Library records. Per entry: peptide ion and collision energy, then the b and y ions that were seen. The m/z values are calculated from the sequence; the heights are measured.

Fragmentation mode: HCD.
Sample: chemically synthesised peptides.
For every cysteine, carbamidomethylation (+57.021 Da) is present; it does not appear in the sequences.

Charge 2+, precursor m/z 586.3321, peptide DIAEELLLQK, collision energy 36
147.113 / 2700 (y_1), 229.118 / 7900 (b_2), 275.171 / 3300 (y_2), 300.155 / 1999 (b_3)
388.255 / 5600 (y_3), 429.198 / 400 (b_4), 436.758 / 500 (y_7++), 501.340 / 2900 (y_4)
614.424 / 3401 (y_5), 743.466 / 3701 (y_6), 872.509 / 5200 (y_7), 943.546 / 9999 (y_8)

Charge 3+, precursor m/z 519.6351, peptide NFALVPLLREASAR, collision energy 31
175.119 / 300 (y_1), 262.119 / 1500 (b_2), 333.156 / 1200 (b_3), 404.225 / 200 (y_4)
446.240 / 100 (b_4), 506.799 / 3701 (y_9++), 556.333 / 2600 (y_10++), 612.875 / 5000 (y_11++)
648.393 / 9999 (y_12++), 721.928 / 300 (y_13++)

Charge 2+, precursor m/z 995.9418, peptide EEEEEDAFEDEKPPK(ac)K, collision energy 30
259.092 / 2600 (b_2), 317.218 / 400 (y_2), 388.135 / 1200 (b_3), 414.271 / 1500 (y_3)
511.324 / 9999 (y_4), 517.178 / 500 (b_4), 615.822 / 300 (y_10++), 639.419 / 1000 (y_5)
761.247 / 400 (b_6), 768.461 / 1400 (y_6), 802.378 / 400 (y_13++), 832.284 / 400 (b_7)
866.899 / 300 (y_14++), 883.488 / 1400 (y_7), 1012.531 / 1899 (y_8), 1159.599 / 2300 (y_9)
1223.422 / 300 (b_10), 1230.636 / 1600 (y_10), 1345.663 / 1100 (y_11), 1474.706 / 500 (y_12)

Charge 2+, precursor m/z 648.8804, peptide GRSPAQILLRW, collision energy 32
205.097 / 6337 (y_1), 214.130 / 3662 (b_2), 301.162 / 3381 (b_3), 355.701 / 2253 (b_7++)
361.198 / 1691 (y_2), 412.243 / 845 (b_8++), 469.252 / 563 (b_5), 474.282 / 1971 (y_3)
498.803 / 2956 (y_8++), 542.319 / 1267 (y_9++), 546.835 / 9999 (b_10++), 587.366 / 2253 (y_4)
597.310 / 1831 (b_6), 700.450 / 2676 (y_5), 710.394 / 5209 (b_7), 823.478 / 3803 (b_8)
828.509 / 2253 (y_6), 899.546 / 1691 (y_7), 936.562 / 2817 (b_9), 996.599 / 6899 (y_8)
1083.631 / 7323 (y_9)

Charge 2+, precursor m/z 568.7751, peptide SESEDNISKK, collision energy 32
147.113 / 1500 (y_1), 217.082 / 5698 (b_2), 275.208 / 600 (y_2), 304.114 / 900 (b_3)
362.240 / 1800 (y_3), 460.738 / 3899 (y_8++), 475.324 / 200 (y_4), 525.259 / 900 (y_9++)
589.367 / 1300 (y_5), 704.394 / 2199 (y_6), 833.436 / 1400 (y_7), 920.468 / 9999 (y_8)
990.437 / 200 (b_9), 1049.511 / 200 (y_9)

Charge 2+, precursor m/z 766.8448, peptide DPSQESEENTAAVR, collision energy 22
175.119 / 3034 (y_1), 213.087 / 1349 (b_2), 274.187 / 2472 (y_2), 300.119 / 1686 (b_3)
345.224 / 3484 (y_3), 416.262 / 1461 (y_4), 428.178 / 3034 (b_4), 517.309 / 1236 (y_5)
557.220 / 6181 (b_5), 617.289 / 2697 (y_11++), 631.352 / 2472 (y_6), 644.252 / 1461 (b_6)
660.805 / 4270 (y_12++), 709.331 / 3484 (y_13++), 760.395 / 3596 (y_7), 773.295 / 1686 (b_7)
889.437 / 2810 (y_8), 902.337 / 1124 (b_8), 976.469 / 9999 (y_9), 1016.380 / 337 (b_9)
1105.512 / 9438 (y_10), 1117.428 / 899 (b_10), 1188.465 / 1349 (b_11), 1233.571 / 1686 (y_11)
1259.502 / 787 (b_12), 1320.603 / 1798 (y_12), 1358.571 / 1798 (b_13)

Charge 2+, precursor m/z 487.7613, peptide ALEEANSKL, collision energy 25
132.102 / 600 (y_1), 185.128 / 4199 (b_2), 260.197 / 300 (y_2), 314.171 / 800 (b_3)
347.229 / 500 (y_3), 395.701 / 600 (y_7++), 422.214 / 300 (b_8++), 443.214 / 400 (b_4)
452.243 / 1100 (y_8++), 461.272 / 700 (y_4), 514.251 / 200 (b_5), 532.309 / 1500 (y_5)
628.294 / 100 (b_6), 661.352 / 3200 (y_6), 715.326 / 200 (b_7), 790.394 / 9999 (y_7)
843.421 / 300 (b_8), 903.478 / 400 (y_8)

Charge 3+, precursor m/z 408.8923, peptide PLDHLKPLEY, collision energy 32
182.081 / 9999 (y_1), 211.144 / 2199 (b_2), 232.119 / 500 (b_4++), 311.124 / 100 (y_2)
326.171 / 1100 (b_3), 352.708 / 700 (b_6++), 401.235 / 800 (b_7++), 450.253 / 400 (y_7++)
457.777 / 400 (b_8++), 463.230 / 3200 (b_4), 521.261 / 700 (y_4), 564.308 / 100 (y_9++)
576.314 / 3701 (b_5), 649.356 / 300 (y_5), 704.409 / 1100 (b_6)

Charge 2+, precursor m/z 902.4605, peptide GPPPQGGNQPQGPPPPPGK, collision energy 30
155.081 / 4799 (b_2), 252.134 / 1700 (b_3), 349.187 / 600 (b_4), 398.240 / 1300 (y_4)
495.293 / 1500 (y_5), 592.345 / 1200 (y_6), 689.398 / 700 (y_7), 705.331 / 1500 (b_8)
746.420 / 500 (y_8), 776.897 / 500 (y_16++), 825.423 / 9999 (y_17++), 833.390 / 800 (b_9)
873.950 / 1300 (y_18++), 874.478 / 1800 (y_9), 971.531 / 1500 (y_10), 1058.501 / 700 (b_11)
1099.589 / 1899 (y_11), 1115.523 / 800 (b_12), 1406.681 / 700 (b_15), 1552.787 / 2300 (y_16)
1649.839 / 2700 (y_17)

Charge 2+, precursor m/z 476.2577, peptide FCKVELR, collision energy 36
175.119 / 2900 (y_1), 288.203 / 7099 (y_2), 308.106 / 1500 (b_2), 322.708 / 800 (y_5++)
402.723 / 3200 (y_6++), 417.246 / 3300 (y_3), 516.314 / 8798 (y_4), 535.270 / 300 (b_4)
644.409 / 9999 (y_5), 804.440 / 2900 (y_6)

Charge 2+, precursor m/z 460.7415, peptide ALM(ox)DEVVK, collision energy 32
147.113 / 1800 (y_1), 185.128 / 2600 (b_2), 246.181 / 1600 (y_2), 332.164 / 300 (b_3)
345.250 / 800 (y_3), 368.681 / 400 (y_6++), 425.223 / 2300 (y_7++), 447.191 / 200 (b_4)
474.292 / 1200 (y_4), 576.233 / 300 (b_5), 589.319 / 3601 (y_5), 675.302 / 200 (b_6)
736.355 / 9999 (y_6), 849.439 / 400 (y_7)

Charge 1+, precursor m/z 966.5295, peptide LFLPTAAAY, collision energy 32
182.081 / 500 (y_1), 253.118 / 1100 (y_2), 261.160 / 5698 (b_2), 324.155 / 200 (y_3)
374.244 / 1200 (b_3), 395.193 / 900 (y_4), 471.297 / 500 (b_4), 496.240 / 300 (y_5)
593.293 / 9999 (y_6), 643.381 / 1100 (b_6), 706.377 / 1600 (y_7), 714.419 / 800 (b_7)
785.456 / 600 (b_8)